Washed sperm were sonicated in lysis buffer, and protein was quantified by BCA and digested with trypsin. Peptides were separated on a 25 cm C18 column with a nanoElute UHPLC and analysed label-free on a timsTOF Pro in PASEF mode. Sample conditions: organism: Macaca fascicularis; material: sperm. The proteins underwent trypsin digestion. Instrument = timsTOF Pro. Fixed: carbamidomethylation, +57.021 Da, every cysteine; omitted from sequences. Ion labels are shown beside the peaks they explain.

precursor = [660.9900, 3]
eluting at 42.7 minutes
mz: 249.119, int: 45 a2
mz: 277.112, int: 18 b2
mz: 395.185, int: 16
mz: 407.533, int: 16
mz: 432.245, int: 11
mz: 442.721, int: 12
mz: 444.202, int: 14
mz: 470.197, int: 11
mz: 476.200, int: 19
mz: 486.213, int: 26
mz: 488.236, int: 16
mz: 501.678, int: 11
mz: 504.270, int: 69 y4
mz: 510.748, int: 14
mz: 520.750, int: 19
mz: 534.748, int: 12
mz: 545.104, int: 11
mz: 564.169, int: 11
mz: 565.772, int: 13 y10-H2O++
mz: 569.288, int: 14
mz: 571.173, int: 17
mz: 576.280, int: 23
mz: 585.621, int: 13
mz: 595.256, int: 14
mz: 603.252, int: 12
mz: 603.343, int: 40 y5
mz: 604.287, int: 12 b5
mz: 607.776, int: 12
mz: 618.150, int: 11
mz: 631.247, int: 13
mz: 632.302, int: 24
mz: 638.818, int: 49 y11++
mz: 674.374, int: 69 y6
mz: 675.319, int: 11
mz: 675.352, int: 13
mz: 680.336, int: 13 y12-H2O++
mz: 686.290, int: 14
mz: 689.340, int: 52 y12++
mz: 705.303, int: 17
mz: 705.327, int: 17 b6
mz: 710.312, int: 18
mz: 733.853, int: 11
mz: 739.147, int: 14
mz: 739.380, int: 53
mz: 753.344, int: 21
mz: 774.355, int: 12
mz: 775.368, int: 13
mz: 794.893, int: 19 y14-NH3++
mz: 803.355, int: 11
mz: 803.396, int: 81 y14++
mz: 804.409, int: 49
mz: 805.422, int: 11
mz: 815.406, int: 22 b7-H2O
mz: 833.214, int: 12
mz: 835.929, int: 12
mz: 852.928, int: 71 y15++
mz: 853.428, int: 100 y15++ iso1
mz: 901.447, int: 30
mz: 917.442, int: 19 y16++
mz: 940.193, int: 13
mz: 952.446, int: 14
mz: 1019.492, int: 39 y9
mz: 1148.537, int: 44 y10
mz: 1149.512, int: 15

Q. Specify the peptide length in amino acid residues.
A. Residues: 17.

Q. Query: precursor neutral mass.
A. 1979.948 Da, which is the difference m/z − 1.00728 multiplied by 3.

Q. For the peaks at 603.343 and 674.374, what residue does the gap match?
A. Between the peaks lies a gap of 71.031, matching alanine (A), for which the residue mass is 71.037.

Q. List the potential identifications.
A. FEVEVTKEESEAVDTLR
Reliability: almost certain

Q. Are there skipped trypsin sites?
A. Missed after K7; count 1.